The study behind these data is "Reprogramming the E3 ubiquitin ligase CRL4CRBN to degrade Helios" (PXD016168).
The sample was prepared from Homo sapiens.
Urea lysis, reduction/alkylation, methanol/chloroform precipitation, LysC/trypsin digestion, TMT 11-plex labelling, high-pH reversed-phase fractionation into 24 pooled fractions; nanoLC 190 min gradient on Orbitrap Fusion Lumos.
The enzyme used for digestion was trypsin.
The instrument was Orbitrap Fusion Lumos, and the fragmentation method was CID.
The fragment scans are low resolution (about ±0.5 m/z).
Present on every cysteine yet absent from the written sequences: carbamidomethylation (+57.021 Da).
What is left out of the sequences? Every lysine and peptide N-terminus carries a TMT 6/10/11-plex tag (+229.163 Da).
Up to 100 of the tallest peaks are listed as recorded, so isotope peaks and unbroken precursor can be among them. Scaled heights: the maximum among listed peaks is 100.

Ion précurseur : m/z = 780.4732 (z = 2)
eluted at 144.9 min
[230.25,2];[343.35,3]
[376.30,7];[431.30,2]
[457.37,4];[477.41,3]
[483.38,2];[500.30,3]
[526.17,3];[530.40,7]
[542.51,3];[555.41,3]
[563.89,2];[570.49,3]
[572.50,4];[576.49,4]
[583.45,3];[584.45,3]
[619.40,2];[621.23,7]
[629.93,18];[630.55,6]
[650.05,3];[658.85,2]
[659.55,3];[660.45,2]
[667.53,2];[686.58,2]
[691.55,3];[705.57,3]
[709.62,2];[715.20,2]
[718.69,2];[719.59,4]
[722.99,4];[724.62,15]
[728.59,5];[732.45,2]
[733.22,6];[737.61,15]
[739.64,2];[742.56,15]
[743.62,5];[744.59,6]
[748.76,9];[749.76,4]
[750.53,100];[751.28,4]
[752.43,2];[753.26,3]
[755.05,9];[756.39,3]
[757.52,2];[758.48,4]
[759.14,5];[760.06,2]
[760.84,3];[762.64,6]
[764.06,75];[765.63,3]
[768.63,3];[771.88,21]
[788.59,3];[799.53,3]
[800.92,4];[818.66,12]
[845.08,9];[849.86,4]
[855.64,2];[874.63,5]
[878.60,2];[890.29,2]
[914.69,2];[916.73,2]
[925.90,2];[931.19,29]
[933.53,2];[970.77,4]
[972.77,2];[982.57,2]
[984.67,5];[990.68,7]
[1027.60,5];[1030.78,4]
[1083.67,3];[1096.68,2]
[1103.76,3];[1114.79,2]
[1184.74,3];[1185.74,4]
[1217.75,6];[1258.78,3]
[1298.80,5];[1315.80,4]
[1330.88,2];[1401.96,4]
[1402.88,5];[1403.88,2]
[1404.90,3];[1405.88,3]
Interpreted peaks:
376.30: y1 +K
477.41: y2 +T
576.49: y3 +V
705.57: y4 +Q(+0.98)
818.66: y5 +L
990.68: y7 +GD
1103.76: y8 +I
1217.75: y9 +N
343.35: b1 +L
457.37: b2 +N
570.49: b3 +I
742.56: b5 +GD
855.64: b6 +L
984.67: b7 +Q(+0.98)
1083.67: b8 +V
1184.74: b9 +T
724.62: b5-H2O
542.51: a3
771.88: parent-H2O^2+
743.62: b5 iso1
Proposed sequence: LNIGDLQ(+0.98)VTK (near certain, 99%)
Modified residues: deamidation on Q7; Chemical formula: C64[13C]8H124N14[15N]2O21; Error: -1.1 ppm; Explained intensity: 20%; Source protein: 26S proteasome non-ATPase regulatory subunit 13 (PSMD13, Q9UNM6); Residues: 123-132; Taxon: Homo sapiens; Residues whose order the peaks leave open: G4-D5